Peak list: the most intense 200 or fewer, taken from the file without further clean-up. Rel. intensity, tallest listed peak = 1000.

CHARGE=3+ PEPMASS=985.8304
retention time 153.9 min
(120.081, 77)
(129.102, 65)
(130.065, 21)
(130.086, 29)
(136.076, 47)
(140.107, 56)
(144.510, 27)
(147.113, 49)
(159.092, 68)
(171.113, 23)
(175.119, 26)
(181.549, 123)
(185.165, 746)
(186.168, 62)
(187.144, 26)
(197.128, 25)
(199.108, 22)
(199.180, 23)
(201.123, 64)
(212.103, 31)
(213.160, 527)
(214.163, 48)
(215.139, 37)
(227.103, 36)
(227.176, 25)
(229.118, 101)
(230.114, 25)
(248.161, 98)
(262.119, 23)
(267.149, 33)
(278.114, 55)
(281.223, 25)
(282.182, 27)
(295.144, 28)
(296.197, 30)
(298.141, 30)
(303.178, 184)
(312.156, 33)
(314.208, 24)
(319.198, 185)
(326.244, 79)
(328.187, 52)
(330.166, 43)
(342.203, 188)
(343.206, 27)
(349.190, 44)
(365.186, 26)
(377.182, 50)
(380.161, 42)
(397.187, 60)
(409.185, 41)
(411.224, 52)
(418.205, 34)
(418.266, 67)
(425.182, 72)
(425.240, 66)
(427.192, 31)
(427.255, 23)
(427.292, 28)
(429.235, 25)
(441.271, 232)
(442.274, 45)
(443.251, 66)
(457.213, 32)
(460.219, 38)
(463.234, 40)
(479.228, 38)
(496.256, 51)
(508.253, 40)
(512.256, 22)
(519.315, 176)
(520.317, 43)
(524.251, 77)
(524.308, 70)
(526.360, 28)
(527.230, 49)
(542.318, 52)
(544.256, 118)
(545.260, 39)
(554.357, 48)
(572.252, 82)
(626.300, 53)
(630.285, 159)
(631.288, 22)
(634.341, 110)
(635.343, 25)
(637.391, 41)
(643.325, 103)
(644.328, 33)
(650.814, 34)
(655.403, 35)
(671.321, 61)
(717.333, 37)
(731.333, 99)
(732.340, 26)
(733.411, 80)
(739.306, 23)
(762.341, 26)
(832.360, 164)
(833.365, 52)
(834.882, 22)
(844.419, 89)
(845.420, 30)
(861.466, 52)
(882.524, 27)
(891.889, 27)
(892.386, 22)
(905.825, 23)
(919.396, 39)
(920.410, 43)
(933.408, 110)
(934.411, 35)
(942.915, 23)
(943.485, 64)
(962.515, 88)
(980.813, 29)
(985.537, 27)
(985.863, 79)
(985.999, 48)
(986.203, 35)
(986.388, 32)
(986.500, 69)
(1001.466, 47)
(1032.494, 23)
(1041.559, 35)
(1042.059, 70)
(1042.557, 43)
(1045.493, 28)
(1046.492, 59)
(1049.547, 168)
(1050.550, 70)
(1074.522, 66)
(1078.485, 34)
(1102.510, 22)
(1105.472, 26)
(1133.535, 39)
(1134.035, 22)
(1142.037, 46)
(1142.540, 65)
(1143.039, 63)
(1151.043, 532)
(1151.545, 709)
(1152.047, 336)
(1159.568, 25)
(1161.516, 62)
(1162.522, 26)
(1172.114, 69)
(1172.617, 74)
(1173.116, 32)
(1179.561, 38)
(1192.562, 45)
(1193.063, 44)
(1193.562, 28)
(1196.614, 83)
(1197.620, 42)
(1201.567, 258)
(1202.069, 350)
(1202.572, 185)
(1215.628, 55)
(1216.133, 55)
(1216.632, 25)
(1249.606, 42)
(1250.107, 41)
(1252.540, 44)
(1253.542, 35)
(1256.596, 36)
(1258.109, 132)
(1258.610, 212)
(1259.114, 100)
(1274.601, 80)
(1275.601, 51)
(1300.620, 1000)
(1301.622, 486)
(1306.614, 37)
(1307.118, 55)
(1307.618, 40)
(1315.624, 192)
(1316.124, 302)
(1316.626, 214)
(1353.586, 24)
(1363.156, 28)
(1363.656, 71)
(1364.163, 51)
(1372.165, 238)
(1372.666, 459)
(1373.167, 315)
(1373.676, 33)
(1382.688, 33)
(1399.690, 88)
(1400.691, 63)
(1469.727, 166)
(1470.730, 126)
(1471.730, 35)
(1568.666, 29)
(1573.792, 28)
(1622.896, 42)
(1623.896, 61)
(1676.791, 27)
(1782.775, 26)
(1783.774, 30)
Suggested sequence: VILDLTPNYRGEN[Deamidated]SWFSTQVDTVATK
P(correct): 70%
Lower-ranked matches: VILDLTPN[Deamidated]YRGENSWFSTQVDTVATK [25%]
Peak annotations, taking the likeliest candidate: imm. F (120.081); y1-H2O (129.102); y1-NH3 (130.086); imm. Y (136.076); y1 (147.113); imm. W (159.092); int. VA (171.113); a2 (185.165); a2 M+1 (186.168); int. LT-CO (187.144); int. LT-H2O (197.128); int. TP (199.108); int. IL-CO (199.180); y4-NH3^2+ (201.123); int. PN (212.103); b2 (213.160); b2 M+1 (214.163); int. LT (215.139); int. IL (227.176); int. LD (229.118); int. TQ (230.114); y2 (248.161); int. NY (278.114); int. DLT-H2O (312.156); y3 (319.198); b3 (326.244); int. DLT (330.166); int. ILD (342.203); int. ILD M+1 (343.206); y4 (418.266); b4 (441.271); b4 M+1 (442.274); int. LDLT (443.251); y5 (519.315); y5 M+1 (520.317); a5 (526.360); b5 (554.357); y6 (634.341); y6 M+1 (635.343); b6-H2O (637.391); b6 (655.403); int. PNYRGE (717.333); y7 (733.411); y8 (861.466); y9 (962.515); y18^2+ (1045.493); y10 (1049.547); y10 M+1 (1050.550); y19^2+ (1102.510); y20-H2O^2+ (1142.037); y20-H2O^2+ M+1 (1142.540); y20-H2O^2+ M+2 (1143.039); y20^2+ (1151.043); y20^2+ M+1 (1151.545); y20^2+ M+2 (1152.047); y21-H2O^2+ (1192.562); y21-H2O^2+ M+1 (1193.063); y21-H2O^2+ M+2 (1193.562); y11 (1196.614); y11 M+1 (1197.620); y21^2+ (1201.567); y21^2+ M+1 (1202.069); y21^2+ M+2 (1202.572); y22-NH3^2+ (1249.606); y22-NH3^2+ M+1 (1250.107); y22^2+ (1258.109); y22^2+ M+1 (1258.610); y22^2+ M+2 (1259.114); y23-H2O^2+ (1306.614); y23-H2O^2+ M+1 (1307.118); y23-H2O^2+ M+2 (1307.618); y23^2+ (1315.624); y23^2+ M+1 (1316.124); y23^2+ M+2 (1316.626); y24-H2O^2+ (1363.156); y24-NH3^2+ (1363.656); y24-NH3^2+ M+1 (1364.163); y24^2+ (1372.165); y24^2+ M+1 (1372.666); y24^2+ M+2 (1373.167); y24^2+ M+3 (1373.676); y12 (1382.688); y13 (1469.727); y13 M+1 (1470.730); y13 M+2 (1471.730); b14 (1573.792)

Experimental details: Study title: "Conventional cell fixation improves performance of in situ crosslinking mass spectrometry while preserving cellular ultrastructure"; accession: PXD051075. The study covers Escherichia coli and Homo sapiens. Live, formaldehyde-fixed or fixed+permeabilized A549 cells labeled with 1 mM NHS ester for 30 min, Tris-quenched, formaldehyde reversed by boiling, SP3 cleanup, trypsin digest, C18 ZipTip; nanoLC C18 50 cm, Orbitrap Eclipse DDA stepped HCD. The sample: strain: A549; material: cells; treatment: 4% formaldehyde fixation; dose: 1 mM labeling reagent; time: 30 min labeling; medium: Ham's F-12K with 10% FBS. Digestion enzyme: trypsin. Instrument and fragmentation method: Orbitrap Eclipse, HCD.